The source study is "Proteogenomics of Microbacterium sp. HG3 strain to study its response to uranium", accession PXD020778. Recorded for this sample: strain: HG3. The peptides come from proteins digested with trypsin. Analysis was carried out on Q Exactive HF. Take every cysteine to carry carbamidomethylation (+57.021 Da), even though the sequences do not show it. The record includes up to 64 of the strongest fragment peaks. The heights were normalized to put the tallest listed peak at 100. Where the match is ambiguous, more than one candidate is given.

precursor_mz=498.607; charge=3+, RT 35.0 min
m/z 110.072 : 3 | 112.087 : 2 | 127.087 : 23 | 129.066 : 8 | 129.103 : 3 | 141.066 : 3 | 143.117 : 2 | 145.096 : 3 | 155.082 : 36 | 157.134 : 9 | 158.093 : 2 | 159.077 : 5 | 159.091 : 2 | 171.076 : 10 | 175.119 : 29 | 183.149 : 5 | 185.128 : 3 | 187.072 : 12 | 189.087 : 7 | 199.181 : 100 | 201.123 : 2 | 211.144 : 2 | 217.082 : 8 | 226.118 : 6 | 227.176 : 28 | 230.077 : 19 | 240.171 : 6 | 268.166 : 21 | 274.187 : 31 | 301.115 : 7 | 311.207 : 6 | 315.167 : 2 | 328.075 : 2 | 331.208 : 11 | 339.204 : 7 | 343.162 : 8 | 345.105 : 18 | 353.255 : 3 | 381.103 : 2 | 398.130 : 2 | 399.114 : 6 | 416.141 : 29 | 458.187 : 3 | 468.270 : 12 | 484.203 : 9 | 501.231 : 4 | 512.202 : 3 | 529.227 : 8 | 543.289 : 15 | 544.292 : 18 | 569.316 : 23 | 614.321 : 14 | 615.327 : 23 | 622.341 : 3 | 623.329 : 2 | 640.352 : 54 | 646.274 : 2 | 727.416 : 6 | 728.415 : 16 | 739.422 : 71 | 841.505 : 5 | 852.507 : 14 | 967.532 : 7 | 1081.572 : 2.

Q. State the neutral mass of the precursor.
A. A neutral mass of 1492.799 Da follows from (m/z − 1.00728) × 3.

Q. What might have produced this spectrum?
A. LLADNDIVATHGVR
Est. probability: 0.99

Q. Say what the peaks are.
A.
imm(H): 110.072
imm(R-NH3): 112.087
int(LA-CO): 157.134
y(1)-NH3: 158.093
int(AD-CO): 159.077
y(1): 175.119
int(LA): 185.128
int(AD): 187.072
a(2): 199.181
b(2): 227.176
int(DN): 230.077
y(2): 274.187
int(ADN): 301.115
y(3): 331.208
int(NDI): 343.162
int(DND): 345.105
int(ADND): 416.141
int(DNDI): 458.187
y(4): 468.270
y(5): 569.316
y(6)-H2O: 622.341
y(6)-NH3: 623.329
y(6): 640.352
y(7): 739.422
y(8): 852.507
y(9): 967.532
y(10): 1081.572

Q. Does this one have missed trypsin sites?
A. Missed cleavages: none.

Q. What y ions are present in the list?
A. y1, y2, y3, y4, y5, y6, y7, y8, y9 and y10.

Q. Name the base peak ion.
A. At m/z 199.181: a(2), corresponding to the first 2 residues (LL), charge 1+, minus CO.

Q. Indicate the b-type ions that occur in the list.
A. b2.